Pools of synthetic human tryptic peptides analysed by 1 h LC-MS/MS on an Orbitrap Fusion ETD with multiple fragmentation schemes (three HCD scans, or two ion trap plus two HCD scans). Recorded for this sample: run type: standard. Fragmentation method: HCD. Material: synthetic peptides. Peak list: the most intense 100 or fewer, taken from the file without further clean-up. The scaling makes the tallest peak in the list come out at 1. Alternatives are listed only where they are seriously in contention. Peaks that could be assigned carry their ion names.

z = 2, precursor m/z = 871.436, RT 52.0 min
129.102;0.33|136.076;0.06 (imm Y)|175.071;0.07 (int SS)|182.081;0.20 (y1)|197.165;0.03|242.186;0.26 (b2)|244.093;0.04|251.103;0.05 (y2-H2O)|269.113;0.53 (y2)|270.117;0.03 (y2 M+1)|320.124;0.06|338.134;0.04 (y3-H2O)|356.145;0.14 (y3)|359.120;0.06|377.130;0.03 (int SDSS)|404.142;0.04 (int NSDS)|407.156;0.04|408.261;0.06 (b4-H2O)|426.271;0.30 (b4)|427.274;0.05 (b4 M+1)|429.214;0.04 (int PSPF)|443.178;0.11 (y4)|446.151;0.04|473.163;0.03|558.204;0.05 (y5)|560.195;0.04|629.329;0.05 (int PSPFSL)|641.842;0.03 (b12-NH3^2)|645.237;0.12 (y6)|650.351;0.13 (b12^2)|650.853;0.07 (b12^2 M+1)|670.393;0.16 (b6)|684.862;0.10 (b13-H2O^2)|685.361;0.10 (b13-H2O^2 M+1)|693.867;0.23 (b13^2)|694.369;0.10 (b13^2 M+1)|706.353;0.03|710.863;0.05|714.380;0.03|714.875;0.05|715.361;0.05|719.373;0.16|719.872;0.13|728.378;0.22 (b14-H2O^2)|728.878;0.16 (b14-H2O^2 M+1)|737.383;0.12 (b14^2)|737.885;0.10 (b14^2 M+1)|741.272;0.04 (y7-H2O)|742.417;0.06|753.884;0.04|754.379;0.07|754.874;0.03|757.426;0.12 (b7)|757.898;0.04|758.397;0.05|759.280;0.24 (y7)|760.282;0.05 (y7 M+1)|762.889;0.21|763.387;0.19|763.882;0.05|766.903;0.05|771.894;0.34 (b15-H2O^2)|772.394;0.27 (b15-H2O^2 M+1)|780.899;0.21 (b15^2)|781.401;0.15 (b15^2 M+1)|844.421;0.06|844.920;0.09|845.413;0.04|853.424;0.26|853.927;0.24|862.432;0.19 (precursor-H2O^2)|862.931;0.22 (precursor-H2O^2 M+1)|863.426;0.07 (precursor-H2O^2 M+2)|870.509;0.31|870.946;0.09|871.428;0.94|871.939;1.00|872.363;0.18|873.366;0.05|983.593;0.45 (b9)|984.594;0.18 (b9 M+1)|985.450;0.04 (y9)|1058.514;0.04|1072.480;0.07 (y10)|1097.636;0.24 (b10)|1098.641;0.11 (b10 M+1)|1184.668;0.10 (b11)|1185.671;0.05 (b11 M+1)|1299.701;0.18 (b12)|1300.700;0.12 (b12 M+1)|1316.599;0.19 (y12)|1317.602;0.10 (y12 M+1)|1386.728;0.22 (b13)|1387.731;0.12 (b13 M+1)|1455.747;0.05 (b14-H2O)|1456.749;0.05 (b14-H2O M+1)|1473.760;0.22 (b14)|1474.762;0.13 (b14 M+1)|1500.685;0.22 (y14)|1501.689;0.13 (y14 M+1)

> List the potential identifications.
{"KLPSPFSLLNSDSSSY": "99%"}

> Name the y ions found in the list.
y1, y2, y3, y4, y5, y6, y7, y9, y10, y12 and y14.